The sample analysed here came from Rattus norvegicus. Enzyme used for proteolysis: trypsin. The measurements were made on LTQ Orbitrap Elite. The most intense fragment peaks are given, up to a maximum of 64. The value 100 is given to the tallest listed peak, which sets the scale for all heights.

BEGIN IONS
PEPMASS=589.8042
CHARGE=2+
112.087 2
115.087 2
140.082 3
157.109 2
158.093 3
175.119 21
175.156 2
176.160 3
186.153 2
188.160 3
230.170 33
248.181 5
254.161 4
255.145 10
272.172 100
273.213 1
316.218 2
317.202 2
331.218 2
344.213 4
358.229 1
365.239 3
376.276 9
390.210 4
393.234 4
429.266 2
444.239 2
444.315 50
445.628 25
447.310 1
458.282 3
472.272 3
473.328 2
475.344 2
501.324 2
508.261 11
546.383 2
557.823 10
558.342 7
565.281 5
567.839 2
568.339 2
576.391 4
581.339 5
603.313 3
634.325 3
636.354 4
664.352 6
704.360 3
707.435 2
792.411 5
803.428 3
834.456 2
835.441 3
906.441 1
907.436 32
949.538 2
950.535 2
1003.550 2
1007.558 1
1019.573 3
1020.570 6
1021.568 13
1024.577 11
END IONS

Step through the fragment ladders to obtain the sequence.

Charge 2+ and m/z 589.8042 put the neutral mass of the precursor at 1177.594 Da.

For the b series, read from the N-terminus and start from a proton (1.007):
b1 393.234: +392.227 = Y with the terminal +229.16
b2 508.261: +115.027 = D
b3 565.281: +57.020 = G
b4 664.352: +99.071 = V
b5 792.411: +128.059 = Q
b6 907.436: +115.025 = D
From the last b ion to the whole peptide (MH+, less water): 253.15 = a gap that could be P + R

Together the steps give (+229.16)-YDGVQD[253.15 Da], with each open stretch written as its mass.

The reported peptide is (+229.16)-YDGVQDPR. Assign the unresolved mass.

Gap 253.15 -> PR (253.154)
The whole peptide comes to 1177.593 Da, against 1177.594 measured.

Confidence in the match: 0.99
Ion assignments: 175.119 -> y1; 272.172 -> y2; 393.234 -> b1; 508.261 -> b2; 565.281 -> b3; 664.352 -> b4; 792.411 -> b5; 907.436 -> b6; 157.109 -> y1-H2O; 158.093 -> y1-NH3; 254.161 -> y2-H2O; 255.145 -> y2-NH3; 365.239 -> a1; 636.354 -> a4; 112.087 -> immonium R-NH3; 230.170 -> intact tag